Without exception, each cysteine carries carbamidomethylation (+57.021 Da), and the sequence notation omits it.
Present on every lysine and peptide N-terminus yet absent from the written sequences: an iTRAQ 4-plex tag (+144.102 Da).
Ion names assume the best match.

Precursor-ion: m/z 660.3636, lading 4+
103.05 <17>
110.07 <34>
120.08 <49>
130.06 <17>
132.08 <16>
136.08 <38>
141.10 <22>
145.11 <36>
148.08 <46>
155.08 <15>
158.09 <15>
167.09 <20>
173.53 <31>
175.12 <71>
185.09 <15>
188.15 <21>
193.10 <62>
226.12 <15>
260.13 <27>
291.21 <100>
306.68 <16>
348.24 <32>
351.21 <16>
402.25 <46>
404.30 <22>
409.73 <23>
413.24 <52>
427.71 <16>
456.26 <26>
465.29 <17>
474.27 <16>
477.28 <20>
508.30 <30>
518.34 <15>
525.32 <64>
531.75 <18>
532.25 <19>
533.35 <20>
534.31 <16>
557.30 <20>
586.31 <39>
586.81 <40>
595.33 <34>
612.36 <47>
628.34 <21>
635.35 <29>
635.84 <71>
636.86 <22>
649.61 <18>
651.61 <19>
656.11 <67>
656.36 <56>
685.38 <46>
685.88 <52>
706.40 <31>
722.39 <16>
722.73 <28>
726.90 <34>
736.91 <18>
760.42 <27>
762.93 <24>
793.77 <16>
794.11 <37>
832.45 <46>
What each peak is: 175.12 y1 +R, 525.32 y4 +PPR, 612.36 y5 +S, 306.68 y5^2, 413.24 y7^2 +NV, 635.35 y11^2, 762.93 y14^2 +GVV, 722.39 y20^3, 793.77 y22^3 +TL, 260.13 b1 +D, 474.27 b3 +TL, 409.73 b6^2 +TSR, 586.31 b10^2, 635.84 b11^2 +V, 685.38 b12^2 +V, 158.09 y1-17, 508.30 y4-17, 595.33 y5-17, 456.26 b3-18, 557.30 b4-18, 726.90 b13-18^2, 656.11 precursor-17^4, 351.21 PPR internal, 145.11 tag ion, 586.81 b10^2 13C, 656.36 precursor-17^4 13C, 685.88 b12^2 13C, 722.73 y20^3 13C, 794.11 y22^3 13C
Proposed peptide: DTLTSRPAQGVVTTLENVSPPRR [very high, 99%]
Calculated mass: 2637.4320 Da
Precursor error: -2.5 ppm
Intensity explained: 52%
Bonds covered: 11 of 22
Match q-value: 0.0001
Organism: Homo sapiens
Neutral mass: 2637.425 Da

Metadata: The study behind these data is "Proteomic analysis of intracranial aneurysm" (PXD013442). Origin (species): Homo sapiens. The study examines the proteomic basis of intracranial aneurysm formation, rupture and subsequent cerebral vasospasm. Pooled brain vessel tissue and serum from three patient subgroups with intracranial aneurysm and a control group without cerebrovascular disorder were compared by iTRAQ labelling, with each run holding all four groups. Sample conditions: material: brain vessel tissue; groups in itraq mix: control and three intracranial aneurysm subgroups (pooled). The digesting enzyme was trypsin. Peptides were fragmented with HCD and the spectra were recorded on LTQ Orbitrap.